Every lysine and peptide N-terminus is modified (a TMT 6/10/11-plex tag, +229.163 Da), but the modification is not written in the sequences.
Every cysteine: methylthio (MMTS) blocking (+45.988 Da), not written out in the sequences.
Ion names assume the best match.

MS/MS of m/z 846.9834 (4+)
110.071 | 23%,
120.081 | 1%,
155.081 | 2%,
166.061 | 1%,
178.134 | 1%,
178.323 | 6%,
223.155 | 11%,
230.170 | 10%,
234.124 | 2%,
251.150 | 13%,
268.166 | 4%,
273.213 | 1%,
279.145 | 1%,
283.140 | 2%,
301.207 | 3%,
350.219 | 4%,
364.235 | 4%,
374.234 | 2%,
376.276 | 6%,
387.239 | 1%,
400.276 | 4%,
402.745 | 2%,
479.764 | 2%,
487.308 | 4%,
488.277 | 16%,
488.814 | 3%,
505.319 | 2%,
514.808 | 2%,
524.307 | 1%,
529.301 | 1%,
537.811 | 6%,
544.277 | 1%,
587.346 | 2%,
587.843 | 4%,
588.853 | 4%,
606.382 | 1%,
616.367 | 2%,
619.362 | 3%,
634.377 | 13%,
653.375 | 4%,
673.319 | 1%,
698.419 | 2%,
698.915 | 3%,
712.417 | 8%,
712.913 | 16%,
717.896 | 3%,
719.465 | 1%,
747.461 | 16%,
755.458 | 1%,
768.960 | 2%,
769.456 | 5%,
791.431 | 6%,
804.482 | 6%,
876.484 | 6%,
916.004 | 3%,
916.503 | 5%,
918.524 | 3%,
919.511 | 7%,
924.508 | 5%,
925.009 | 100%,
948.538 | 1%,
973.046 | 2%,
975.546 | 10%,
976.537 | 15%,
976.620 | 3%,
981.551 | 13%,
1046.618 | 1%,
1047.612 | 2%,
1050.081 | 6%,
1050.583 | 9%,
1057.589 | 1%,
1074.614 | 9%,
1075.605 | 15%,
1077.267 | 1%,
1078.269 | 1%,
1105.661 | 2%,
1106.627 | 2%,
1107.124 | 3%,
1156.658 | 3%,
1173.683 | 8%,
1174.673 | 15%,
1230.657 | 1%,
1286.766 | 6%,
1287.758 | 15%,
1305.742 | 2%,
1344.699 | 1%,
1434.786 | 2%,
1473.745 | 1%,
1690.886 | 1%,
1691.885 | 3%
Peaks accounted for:
  925.009 y12^2
  110.071 immonium H
  747.461 b5
  981.551 y13^2
  251.150 int(IH)
  634.377 b4
  223.155 int(IH-28)
  975.546 b8
  230.170 cleaved tag
  1050.583 y14^2 isotope
  1074.614 b9
  712.417 b12^2
  1173.683 b10
  1286.766 b11
  876.484 y11^2
  804.482 b6
  791.431 y9^2
  1050.081 y14^2
  376.276 y1
  916.503 y12-17^2
  487.308 b3
  400.276 b2
  350.219 int(VIH)
  588.853 y6^2
  364.235 int(IHL)
  268.166 int(LPG)
  653.375 y7^2
  488.814 y4^2
  619.362 y3
  301.207 b1
  918.524 b7
  916.004 y12-18^2
  1107.124 y15^2 isotope
  1156.658 b10-17
  976.620 y4
  717.896 y8^2
  1105.661 y5
  505.319 y2
  1305.742 y7
  768.960 b13^2
  155.081 int(PG)
  616.367 b4-18
  1106.627 y15^2
  1434.786 y8
  973.046 y13-17^2
  1046.618 a9
  606.382 a4
  719.465 a5
  544.277 int(PGLFE)
  673.319 int(PGLFEE)
  1057.589 b9-17
  120.081 immonium F
  273.213 a1
ID: AVSFIGNGVVIHLPGLFEEAEKNEK
ID confidence: 0.99
Modifications: only the fixed ones
Chemical formula: C147[13C]12H253N34[15N]3O43
Precursor error: -0.5 ppm
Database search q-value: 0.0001
Protein match: Adenylosuccinate synthetase isozyme 1 (Adss1, P28650)
Protein positions: 94-118
Species: Mus musculus
Observed mass: 3383.904 Da
Stretches of unproven order: G15-L16

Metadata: The biological material was derived from Mus musculus. The study asks how the natural compound Corylin delays aging in mice, using proteome, phosphoproteome and lysine acetylome profiling of quadriceps, kidney and liver from male and female mice. Young, aged, and aged Corylin-treated mice are compared, with samples multiplexed by TMT 10-plex labeling alongside a pooled reference channel. These runs are the phosphoproteome part. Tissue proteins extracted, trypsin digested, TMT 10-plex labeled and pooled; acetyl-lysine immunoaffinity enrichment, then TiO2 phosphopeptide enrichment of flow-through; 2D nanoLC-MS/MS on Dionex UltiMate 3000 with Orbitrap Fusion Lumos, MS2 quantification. The protease used was trypsin. The spectra were recorded on Orbitrap Fusion Lumos.